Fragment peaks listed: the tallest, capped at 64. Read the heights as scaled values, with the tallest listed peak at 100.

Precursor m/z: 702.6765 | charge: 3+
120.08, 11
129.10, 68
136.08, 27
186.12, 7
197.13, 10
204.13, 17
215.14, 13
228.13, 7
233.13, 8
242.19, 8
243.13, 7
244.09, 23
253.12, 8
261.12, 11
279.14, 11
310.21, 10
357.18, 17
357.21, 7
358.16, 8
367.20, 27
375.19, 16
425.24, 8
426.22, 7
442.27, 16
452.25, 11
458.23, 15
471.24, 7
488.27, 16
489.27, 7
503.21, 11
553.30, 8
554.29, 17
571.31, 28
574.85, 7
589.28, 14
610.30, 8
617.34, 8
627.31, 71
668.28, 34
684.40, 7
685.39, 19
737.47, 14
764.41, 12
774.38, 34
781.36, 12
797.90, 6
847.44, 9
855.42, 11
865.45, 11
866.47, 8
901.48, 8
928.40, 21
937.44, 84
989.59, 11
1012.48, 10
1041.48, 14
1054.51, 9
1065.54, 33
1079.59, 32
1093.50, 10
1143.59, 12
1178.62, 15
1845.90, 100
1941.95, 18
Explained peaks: 204.13 = y2, 367.20 = y3, 627.31 = y5, 774.38 = y6, 937.44 = y7, 1065.54 = y8, 1178.62 = y9, 797.90 = y13++, 1845.90 = y15, 261.12 = b2, 928.40 = b8, 1041.48 = b9, 129.10 = y1-H2O, 186.12 = y2-H2O, 233.13 = a2, 242.19 = internal-LK, 357.21 = internal-DLK, 120.08 = imm(F), 136.08 = imm(Y)
First choice: YPHNGMIDLKYFPYYGK [99%]
Modifications: none | Monoisotopic mass: 2105.0081 Da | Precursor error: -0.2 ppm | Bond coverage: 9 of 16 | Protein's organism: Homo sapiens | Precursor neutral mass: 2105.008 Da | Stretches of unproven order: Y1-P2, H3-N4, G5-D8, P13-Y14, G16-K17

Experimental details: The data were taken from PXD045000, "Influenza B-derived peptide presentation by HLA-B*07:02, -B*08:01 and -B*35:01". Material from Homo sapiens was analysed. Experimental condition: strain: C1R.B*07:02; material: B-lymphoblastoid cells; genotype: transfected with HLA-B*07:02; treatment: uninfected; extract: HLA class I peptides immunopurified with W6/32 antibody; fraction: pool 7. Take into account that no protease digestion was applied to these peptides. Source instrument: Q Exactive.